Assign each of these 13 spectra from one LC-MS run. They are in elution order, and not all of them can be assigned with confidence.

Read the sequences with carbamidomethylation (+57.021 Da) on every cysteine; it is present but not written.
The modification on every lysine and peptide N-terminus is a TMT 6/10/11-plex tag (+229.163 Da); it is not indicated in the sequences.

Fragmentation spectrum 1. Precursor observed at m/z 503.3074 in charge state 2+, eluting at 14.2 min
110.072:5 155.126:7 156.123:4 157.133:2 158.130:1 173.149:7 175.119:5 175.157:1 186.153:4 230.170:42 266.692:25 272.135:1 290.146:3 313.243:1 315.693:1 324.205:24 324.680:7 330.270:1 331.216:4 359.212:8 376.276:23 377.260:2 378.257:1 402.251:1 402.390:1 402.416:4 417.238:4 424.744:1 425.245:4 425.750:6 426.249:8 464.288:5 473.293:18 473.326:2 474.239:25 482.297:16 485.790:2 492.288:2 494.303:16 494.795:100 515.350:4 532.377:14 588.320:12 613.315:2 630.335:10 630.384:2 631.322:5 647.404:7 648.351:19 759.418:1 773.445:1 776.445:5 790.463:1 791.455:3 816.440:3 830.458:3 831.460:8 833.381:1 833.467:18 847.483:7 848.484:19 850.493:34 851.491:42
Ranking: no peptide assigned

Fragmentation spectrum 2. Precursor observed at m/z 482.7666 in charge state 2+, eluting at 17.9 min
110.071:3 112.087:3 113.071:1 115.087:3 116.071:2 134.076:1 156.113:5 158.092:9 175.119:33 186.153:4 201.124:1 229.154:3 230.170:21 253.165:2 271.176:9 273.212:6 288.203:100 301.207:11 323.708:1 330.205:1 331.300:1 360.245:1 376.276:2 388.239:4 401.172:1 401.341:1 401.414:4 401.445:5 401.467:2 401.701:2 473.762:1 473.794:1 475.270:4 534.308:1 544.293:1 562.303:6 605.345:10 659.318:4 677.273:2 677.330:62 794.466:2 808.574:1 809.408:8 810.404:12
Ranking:
1. ASSSDLR (85%)
Annotation: imm(R-NH3) = 112.087; y1-NH3 = 158.092; y1 = 175.119; intact tag = 230.170; y2-NH3 = 271.176; a1 = 273.212; y2 = 288.203; b1 = 301.207; a2 = 360.245; b2 = 388.239; precursor-H2O^2 = 473.762; b3 = 475.270; a4 = 534.308; b4-H2O = 544.293; b4 = 562.303; b5-H2O = 659.318; b5 = 677.330

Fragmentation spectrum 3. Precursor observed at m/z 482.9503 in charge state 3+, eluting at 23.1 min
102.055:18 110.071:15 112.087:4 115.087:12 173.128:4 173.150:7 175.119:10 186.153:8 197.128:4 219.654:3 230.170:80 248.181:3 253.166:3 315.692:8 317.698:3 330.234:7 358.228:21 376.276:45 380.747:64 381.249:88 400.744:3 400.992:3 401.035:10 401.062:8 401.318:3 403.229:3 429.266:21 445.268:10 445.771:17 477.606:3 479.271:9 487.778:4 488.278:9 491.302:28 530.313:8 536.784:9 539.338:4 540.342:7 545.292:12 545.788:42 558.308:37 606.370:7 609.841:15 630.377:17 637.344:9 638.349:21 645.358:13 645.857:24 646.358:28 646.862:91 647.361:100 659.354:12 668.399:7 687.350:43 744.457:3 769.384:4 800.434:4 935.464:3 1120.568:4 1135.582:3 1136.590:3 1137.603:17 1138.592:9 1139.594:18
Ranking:
1. QAEELRDK (95%)
Annotation: imm(E) = 102.055; imm(R-NH3) = 112.087; intact tag = 230.170; y3-NH3^2 = 315.692; a1 = 330.234; b1 = 358.228; y1 = 376.276; y4^2 = 380.747; b2 = 429.266; y5^2 = 445.268; y2 = 491.302; a3 = 530.313; b3 = 558.308; y3-NH3 = 630.377; a4 = 659.354; b4 = 687.350; b5 = 800.434

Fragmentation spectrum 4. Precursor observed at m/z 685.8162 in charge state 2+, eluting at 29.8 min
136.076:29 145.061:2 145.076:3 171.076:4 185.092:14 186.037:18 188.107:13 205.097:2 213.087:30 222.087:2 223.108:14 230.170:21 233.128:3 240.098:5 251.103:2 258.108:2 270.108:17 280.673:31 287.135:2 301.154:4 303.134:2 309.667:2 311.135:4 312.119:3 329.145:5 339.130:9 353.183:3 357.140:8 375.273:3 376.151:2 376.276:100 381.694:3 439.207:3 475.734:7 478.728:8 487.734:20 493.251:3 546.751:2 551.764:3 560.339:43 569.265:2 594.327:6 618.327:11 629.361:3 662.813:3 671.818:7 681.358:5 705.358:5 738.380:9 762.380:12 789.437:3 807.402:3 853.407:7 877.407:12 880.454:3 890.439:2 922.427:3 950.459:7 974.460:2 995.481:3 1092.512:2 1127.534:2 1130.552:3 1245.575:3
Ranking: unidentified

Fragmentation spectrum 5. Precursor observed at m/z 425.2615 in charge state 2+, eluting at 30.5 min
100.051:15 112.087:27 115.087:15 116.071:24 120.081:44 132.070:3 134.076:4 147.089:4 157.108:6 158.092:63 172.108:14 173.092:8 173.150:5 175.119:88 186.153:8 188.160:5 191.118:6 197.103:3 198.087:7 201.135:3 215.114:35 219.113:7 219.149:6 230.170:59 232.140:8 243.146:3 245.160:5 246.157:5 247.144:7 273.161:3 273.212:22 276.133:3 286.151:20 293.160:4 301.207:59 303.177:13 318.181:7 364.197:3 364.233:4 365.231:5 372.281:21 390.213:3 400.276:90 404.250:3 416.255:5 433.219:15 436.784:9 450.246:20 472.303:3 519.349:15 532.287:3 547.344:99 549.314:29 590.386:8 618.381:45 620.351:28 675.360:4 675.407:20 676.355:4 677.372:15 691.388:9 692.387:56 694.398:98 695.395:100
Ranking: no peptide assigned

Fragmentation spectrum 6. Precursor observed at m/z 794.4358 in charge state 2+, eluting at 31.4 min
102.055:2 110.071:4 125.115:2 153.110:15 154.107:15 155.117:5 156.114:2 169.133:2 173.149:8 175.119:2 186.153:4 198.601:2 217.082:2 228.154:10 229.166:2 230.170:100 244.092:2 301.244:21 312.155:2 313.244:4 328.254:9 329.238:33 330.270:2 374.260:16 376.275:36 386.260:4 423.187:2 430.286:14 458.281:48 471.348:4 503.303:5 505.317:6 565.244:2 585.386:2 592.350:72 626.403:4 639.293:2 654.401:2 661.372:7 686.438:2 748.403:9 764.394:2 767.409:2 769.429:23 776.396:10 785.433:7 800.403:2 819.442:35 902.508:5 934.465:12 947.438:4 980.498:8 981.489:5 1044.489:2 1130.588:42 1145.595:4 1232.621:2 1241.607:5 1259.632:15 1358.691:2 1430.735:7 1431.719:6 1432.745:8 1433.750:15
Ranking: not identified

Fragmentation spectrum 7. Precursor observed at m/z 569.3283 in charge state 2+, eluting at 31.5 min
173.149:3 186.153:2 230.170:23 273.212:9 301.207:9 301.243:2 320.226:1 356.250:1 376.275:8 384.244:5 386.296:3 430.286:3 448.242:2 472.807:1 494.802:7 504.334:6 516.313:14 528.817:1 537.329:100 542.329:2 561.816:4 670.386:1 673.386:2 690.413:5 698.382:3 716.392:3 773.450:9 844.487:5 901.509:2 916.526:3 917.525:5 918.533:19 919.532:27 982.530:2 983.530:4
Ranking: no reliable match

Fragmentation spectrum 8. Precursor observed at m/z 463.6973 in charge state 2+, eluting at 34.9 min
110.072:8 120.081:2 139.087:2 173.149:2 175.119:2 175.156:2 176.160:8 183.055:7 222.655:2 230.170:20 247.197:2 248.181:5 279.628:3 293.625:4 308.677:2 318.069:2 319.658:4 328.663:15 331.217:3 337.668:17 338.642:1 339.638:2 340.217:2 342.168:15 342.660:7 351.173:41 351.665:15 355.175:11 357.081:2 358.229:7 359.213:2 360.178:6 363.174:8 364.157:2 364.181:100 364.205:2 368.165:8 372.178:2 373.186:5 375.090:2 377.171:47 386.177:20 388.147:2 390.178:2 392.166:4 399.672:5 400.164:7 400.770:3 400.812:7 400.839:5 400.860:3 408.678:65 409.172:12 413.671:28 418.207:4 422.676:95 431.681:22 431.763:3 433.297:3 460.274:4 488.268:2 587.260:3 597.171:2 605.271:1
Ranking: none found

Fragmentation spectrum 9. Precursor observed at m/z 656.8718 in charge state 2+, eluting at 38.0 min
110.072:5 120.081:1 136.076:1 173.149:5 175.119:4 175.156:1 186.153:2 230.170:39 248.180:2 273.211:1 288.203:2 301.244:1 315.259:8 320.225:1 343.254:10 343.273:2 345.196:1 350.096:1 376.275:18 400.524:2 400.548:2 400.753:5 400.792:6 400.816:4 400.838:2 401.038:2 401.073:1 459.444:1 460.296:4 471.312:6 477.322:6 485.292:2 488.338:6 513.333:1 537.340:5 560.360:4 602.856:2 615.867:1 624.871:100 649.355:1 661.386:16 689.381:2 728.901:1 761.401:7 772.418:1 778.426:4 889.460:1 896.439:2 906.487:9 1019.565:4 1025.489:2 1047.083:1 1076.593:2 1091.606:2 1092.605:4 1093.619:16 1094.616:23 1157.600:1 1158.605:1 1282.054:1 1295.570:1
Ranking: no peptide assigned

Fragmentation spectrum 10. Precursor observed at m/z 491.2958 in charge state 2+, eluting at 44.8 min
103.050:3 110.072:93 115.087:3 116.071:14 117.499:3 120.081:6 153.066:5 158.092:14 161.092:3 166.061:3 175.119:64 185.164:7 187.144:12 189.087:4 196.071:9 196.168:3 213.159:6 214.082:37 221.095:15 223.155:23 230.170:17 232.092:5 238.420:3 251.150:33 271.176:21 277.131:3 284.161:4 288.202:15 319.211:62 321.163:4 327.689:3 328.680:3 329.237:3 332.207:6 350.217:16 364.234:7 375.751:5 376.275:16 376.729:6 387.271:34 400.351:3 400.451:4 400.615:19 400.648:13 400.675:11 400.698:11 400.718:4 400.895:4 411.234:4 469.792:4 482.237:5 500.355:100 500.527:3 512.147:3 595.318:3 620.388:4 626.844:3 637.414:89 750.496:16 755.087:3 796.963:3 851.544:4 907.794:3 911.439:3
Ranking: none found

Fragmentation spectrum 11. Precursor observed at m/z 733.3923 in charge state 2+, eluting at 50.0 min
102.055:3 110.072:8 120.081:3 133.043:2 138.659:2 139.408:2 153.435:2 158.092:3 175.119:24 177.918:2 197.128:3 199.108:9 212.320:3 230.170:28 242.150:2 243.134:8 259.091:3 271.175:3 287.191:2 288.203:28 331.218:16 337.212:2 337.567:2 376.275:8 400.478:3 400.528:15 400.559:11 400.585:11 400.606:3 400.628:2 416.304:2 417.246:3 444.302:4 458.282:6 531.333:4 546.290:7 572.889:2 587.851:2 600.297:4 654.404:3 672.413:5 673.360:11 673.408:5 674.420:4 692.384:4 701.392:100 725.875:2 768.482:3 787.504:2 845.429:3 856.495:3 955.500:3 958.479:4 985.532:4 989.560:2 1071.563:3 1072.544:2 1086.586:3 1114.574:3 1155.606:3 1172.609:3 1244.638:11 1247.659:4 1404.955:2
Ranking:
1. TLSM[+15.9949]IEEEIR (90%)
Annotation: imm(E) = 102.055; y1-NH3 = 158.092; y1 = 175.119; intact tag = 230.170; y2-NH3 = 271.175; y2 = 288.203; b1 = 331.218; a2 = 416.304; y3 = 417.246; b2 = 444.302; b3 = 531.333; y4 = 546.290; precursor-CH4SO^2 = 701.392; b6-CH4SO = 856.495; y8-CH4SO = 958.479; y9-CH4SO = 1071.563

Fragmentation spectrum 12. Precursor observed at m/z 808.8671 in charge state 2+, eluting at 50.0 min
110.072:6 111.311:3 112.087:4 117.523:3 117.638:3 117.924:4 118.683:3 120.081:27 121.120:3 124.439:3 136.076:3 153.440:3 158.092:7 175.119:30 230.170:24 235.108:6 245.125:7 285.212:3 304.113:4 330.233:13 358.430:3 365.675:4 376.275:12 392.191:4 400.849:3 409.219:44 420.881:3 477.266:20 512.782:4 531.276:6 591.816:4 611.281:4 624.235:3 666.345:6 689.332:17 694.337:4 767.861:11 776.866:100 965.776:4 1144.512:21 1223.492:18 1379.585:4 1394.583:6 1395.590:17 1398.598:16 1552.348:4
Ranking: not identified

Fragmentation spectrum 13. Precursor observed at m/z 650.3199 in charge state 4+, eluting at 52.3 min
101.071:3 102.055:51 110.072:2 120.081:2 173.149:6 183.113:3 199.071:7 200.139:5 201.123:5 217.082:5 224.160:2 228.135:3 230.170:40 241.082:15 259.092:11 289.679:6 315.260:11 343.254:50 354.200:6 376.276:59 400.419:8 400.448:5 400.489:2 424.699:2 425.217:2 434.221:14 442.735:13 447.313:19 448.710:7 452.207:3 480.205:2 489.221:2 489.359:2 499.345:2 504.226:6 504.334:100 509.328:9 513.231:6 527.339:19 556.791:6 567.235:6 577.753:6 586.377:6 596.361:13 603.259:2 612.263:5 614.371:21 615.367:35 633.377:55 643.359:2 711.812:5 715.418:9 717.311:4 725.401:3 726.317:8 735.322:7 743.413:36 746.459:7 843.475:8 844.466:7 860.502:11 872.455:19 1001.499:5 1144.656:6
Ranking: unidentified

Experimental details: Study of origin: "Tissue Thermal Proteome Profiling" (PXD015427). Species of origin: Rattus norvegicus. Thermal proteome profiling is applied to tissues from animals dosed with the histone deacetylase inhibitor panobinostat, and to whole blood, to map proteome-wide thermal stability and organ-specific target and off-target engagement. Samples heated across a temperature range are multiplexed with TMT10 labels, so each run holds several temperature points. Heated tissue or blood lysates processed with modified SP3, trypsin digestion, TMT10 labelling; shotgun LC-MS/MS on Q Exactive and Orbitrap Fusion Lumos. The digestion used trypsin. Acquired with HCD fragmentation.